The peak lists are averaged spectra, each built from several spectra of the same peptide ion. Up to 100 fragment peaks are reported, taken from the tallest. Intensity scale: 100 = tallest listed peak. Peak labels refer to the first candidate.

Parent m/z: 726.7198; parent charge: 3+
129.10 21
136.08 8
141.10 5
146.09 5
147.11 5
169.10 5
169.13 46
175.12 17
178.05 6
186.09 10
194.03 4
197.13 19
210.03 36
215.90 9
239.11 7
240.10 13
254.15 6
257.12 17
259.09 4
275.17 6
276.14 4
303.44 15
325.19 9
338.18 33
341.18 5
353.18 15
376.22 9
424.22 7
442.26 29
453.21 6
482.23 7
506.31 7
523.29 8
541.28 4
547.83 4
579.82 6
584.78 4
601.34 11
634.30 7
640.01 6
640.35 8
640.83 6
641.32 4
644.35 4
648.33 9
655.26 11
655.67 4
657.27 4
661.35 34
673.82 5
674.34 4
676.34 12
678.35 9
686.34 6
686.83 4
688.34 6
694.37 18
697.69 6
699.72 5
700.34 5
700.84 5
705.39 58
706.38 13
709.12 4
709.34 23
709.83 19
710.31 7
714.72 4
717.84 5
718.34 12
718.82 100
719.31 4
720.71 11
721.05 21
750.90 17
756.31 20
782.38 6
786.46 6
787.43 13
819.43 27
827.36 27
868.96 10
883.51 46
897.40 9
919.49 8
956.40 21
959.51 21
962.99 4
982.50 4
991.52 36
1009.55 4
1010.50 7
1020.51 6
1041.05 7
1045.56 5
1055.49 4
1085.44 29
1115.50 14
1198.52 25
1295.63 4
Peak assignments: a2 = 169.13 | y1 = 175.12 | b2 = 197.13 | b3 = 254.15 | internal TVH = 338.18 | b4 = 341.18 | b5-H2O = 424.22 | y9++ = 442.26 | y10++ = 506.31 | b6-H2O = 523.29 | y11-CH4SO++ = 547.83 | y11++ = 579.82 | y6 = 601.34 | y12++ = 644.35 | b12++ = 648.33 | y19+++ = 661.35 | b7 = 678.35 | b13-NH3++ = 688.34 | y20+++ = 694.37 | prec-CH4SO+++ = 705.39 | prec-H2O+++ = 720.71 | prec-NH3+++ = 721.05 | y14++ = 750.90 | y8 = 786.46 | y15-CH4SO++ = 787.43 | y15++ = 819.43 | y16++ = 868.96 | y9 = 883.51 | y17++ = 919.49 | y19-CH4SO++ = 959.51 | y18++ = 962.99 | y19-H2O++ = 982.50 | y19++ = 991.52 | b10 = 1020.51 | y20++ = 1041.05 | b12 = 1295.63
Interpretation: PVGSTVHNVEM[Oxidation]KPGKGGQLAR (prob. 99%)
Calculated monoisotopic mass: 2177.1375 Da

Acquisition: In terms of species, the sample is from Escherichia coli. Fragmentation = HCD.